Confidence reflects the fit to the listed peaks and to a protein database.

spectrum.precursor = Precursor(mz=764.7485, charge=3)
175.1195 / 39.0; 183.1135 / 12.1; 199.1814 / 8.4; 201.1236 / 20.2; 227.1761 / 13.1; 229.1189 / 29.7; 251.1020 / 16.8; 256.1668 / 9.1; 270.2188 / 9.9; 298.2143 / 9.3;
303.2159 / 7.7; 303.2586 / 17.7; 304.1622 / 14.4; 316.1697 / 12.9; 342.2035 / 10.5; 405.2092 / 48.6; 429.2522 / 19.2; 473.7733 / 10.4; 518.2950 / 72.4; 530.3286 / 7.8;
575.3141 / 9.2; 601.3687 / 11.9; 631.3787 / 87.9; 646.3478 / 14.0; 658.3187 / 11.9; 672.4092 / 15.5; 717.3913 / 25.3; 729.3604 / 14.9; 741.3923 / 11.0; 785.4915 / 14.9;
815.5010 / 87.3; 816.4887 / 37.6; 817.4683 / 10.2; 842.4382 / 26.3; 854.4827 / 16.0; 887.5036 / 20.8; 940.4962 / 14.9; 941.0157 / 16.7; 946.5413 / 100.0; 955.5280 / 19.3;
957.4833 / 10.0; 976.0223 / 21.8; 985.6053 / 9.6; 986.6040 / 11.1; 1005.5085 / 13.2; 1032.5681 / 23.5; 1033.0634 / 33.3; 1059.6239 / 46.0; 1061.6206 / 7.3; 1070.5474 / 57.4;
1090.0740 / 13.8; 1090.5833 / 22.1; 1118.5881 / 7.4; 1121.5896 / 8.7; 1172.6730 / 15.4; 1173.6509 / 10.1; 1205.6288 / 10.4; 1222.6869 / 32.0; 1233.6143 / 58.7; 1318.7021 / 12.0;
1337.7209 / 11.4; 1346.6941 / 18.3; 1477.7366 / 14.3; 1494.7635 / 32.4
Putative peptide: LDLAGRDLTDYLMK(+56.03)ILTER [good]
Explained intensity: 70% | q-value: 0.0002 | Precursor neutral mass: 2291.224 Da
Identified fragments: 946.5413 [y7]; 631.3787 [y5]; 815.5010 [y6]; 518.2950 [y4]; 1233.6143 [b11]; 1070.5474 [b10]; 405.2092 [y3]; 1059.6239 [y8]; 175.1195 [y1]; 1033.0634 [y17++ M+1]; 1222.6869 [y9]; 229.1189 [b2]; 1032.5681 [y17++]; 1090.5833 [y18++ M+1]; 976.0223 [y16++]; 201.1236 [a2]; 955.5280 [b9]; 429.2522 [internal-LMK(+56.03)]; 1346.6941 [b12]; 854.4827 [b8]; 940.4962 [y15++]; 304.1622 [y2]; 1477.7366 [b13]; 1090.0740 [y18++]; 227.1761 [internal-IL]; 316.1697 [internal-MK(+56.03)]; 1318.7021 [a12]; 1337.7209 [y10]; 741.3923 [b7]; 342.2035 [b3]; 473.7733 [y7++]; 270.2188 [internal-K(+56.03)I-CO]; 298.2143 [internal-K(+56.03)I]; 199.1814 [internal-IL-CO]

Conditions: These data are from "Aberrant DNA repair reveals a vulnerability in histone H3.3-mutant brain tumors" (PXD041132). Source species: Homo sapiens. Sample conditions: strain: U2OS; material: cells (histone gel bands from total extract). Protein cleavage by trypsin. Mass spectrometer: Q Exactive HF. Fragmentation method: HCD.